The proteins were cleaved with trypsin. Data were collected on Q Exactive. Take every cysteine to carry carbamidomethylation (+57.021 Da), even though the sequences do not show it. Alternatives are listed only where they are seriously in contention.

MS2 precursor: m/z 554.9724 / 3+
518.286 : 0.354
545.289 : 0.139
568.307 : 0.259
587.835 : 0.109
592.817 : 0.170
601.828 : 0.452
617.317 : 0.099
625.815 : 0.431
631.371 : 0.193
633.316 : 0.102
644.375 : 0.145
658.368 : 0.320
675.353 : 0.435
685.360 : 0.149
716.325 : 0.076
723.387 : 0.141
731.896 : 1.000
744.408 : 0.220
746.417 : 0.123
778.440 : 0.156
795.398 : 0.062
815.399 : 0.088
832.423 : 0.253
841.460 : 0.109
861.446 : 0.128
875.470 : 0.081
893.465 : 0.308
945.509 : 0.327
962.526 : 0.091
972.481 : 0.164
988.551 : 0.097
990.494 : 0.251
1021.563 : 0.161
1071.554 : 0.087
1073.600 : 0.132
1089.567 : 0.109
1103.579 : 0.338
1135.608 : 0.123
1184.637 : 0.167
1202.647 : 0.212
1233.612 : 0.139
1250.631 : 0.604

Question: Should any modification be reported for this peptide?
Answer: No, there is none to report.

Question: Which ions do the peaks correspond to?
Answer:
518.286,y4
631.371,y5
778.440,y6
893.465,y7
1021.563,y8
1135.608,y9
568.307,y9(2+)
1250.631,y10
625.815,y10(2+)
675.353,y11(2+)
731.896,y12(2+)
1233.612,y10-NH3
723.387,y12-NH3(2+)

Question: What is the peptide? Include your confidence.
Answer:
1. TVLVDNKDFLKELE (very strong, 99%)

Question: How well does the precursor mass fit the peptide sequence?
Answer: The calculated m/z equals 554.9698; accordingly, the error equals +4.7 ppm.

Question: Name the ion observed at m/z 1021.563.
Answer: You are looking at y8 at m/z 1021.563, which corresponds to the last 8 residues (KDFLKELE), charge 1+.

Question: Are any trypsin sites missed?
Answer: Cleavage did not occur after K7 and K11; the total is 2.

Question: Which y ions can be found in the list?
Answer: y4, y5, y6, y7, y8, y9, y10, y11 and y12.